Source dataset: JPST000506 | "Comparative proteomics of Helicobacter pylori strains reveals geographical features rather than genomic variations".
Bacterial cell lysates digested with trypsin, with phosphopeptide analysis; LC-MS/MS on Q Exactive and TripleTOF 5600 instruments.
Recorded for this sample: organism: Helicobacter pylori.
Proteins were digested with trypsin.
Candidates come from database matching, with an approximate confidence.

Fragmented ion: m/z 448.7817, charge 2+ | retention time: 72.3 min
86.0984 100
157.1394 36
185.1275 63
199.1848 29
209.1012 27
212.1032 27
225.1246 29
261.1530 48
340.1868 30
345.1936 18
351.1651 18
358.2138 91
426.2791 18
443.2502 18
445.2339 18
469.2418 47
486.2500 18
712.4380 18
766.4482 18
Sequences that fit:
1. LALIQPNK (good)
Chemical formula: C41H73N11O11
Bond coverage: 3 of 7
Measured neutral mass: 895.549 Da
Residues whose order the peaks leave open: L1-A2, L3-Q5, N7-K8
Peak annotations: L/I immonium (86.0984) | b2 (185.1275) | PN internal (212.1032) | y2 (261.1530) | y3 (358.2138) | y4-NH3 (469.2418) | y6 (712.4380) | y7-NH3 (766.4482)